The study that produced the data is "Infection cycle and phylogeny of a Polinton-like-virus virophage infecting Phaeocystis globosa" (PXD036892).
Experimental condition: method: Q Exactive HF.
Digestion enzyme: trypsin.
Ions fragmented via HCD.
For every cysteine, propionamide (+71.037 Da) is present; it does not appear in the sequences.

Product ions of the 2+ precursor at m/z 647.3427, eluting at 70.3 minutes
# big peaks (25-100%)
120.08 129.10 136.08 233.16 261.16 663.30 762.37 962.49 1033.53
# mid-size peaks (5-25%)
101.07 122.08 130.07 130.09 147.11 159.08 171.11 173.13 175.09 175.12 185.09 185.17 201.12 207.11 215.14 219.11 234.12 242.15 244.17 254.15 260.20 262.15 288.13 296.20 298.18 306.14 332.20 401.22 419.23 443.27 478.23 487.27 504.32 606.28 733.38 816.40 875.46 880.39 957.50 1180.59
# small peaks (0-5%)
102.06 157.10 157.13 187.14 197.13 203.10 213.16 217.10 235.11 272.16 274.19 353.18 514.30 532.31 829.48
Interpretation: LFASLVGQSESR
P(correct): 0.99
Chemical formula: C56H92N16O19 | Monoisotopic mass: 1292.6725 Da | Explained intensity: 77% | Bonds covered: 10 of 11 | Measured neutral mass: 1292.671 Da | Order taken from the database: S9-E10
Fragment annotation:
* 101.07 = imm(Q)
* 102.06 = imm(E)
* 120.08 = imm(F)
* 129.10 = internal VG-CO
* 157.10 = internal VG
* 159.08 = internal AS
* 173.13 = internal SL-CO
* 175.12 = y1
* 185.17 = internal LV-CO
* 201.12 = internal SL
* 213.16 = internal LV
* 219.11 = internal FA
* 233.16 = a2
* 254.15 = internal ASL-H2O
* 261.16 = b2
* 262.15 = y2
* 272.16 = internal ASL
* 288.13 = internal FAS-H2O
* 306.14 = internal FAS
* 332.20 = b3
* 401.22 = b4-H2O
* 419.23 = b4
* 478.23 = y4
* 504.32 = a5
* 514.30 = b5-H2O
* 532.31 = b5
* 606.28 = y5
* 663.30 = y6
* 762.37 = y7
* 875.46 = y8
* 962.49 = y9
* 1033.53 = y10
* 1180.59 = y11